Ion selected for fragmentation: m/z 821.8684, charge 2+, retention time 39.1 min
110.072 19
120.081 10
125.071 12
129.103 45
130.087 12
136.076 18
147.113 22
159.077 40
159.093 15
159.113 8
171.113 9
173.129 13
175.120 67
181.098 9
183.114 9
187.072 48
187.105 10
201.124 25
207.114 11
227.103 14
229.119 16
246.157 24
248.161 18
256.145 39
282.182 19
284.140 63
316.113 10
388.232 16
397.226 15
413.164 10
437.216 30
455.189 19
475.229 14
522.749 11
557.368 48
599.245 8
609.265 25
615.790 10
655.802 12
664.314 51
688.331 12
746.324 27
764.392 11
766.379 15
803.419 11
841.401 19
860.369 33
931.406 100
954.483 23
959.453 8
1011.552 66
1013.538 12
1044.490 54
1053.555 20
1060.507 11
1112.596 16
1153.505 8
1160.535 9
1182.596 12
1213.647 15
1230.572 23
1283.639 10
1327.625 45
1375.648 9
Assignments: 175.120 [y1 +R] | 437.216 [y3 +FN(+0.98)] | 609.265 [y5 +GD] | 746.324 [y6 +H] | 860.369 [y7 +N] | 931.406 [y8 +A] | 1044.490 [y9 +I] | 522.749 [y9^2] | 1230.572 [y10 +W] | 615.790 [y10^2] | 1327.625 [y11 +P] | 664.314 [y11^2] | 187.072 [b2 +DA] | 316.113 [b3 +E] | 413.164 [b4 +P] | 599.245 [b5 +W] | 655.802 [y11-NH3^2] | 159.077 [a2] | 227.103 [EP internal] | 256.145 [PW-CO internal] | 284.140 [PW internal] | 397.226 [PWI internal] | 110.072 [immonium H] | 120.081 [immonium F] | 159.093 [immonium W]
Suggested sequence: DAEPWIANHGDFN(+0.98)R
Conf.: 98%
Other candidates: none close
Modifications: deamidation on N13
Theoretical neutral mass: 1641.7172 Da
Precursor error: +3.1 ppm
Explained intensity: 54%
Backbone bonds with an ion: 10 of 13
Order taken from the database: D1-A2, G10-D11, F12-N13

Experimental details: The proteins had been digested by trypsin. The experiment used HCD for fragmentation.